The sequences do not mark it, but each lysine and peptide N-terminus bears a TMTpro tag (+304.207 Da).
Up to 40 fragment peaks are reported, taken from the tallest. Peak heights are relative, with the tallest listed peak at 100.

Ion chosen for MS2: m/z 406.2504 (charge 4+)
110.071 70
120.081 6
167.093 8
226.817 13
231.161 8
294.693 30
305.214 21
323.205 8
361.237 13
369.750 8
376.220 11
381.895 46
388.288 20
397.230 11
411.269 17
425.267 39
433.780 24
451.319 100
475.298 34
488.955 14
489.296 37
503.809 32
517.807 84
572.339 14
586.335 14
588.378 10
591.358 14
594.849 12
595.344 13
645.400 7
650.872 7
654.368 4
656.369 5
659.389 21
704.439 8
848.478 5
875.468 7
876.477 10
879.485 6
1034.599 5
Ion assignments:
451.319 y1
588.378 y2
294.693 y2^2+
645.400 y3
323.205 y3^2+
231.161 b1^2+
361.237 b3^2+
425.267 b4^2+
489.296 b5^2+
1034.599 b6
517.807 b6^2+
586.335 b7^2+
591.358 b2-17
704.439 b3-17
110.071 immonium H
120.081 immonium F
305.214 cleaved tag
Plausible peptides:
1. RFIQQGHK (confidence 0.99)
Elemental formula: C61[13C]14H122N18[15N]4O17
Precursor error: +1.0 ppm
Share of listed intensity explained: 58%
Bond coverage: 6 of 7
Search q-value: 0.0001
Precursor neutral mass: 1620.972 Da
Order taken from the database: F2-I3

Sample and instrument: Enzyme used for proteolysis: trypsin. The measurements were made on Orbitrap Fusion Lumos.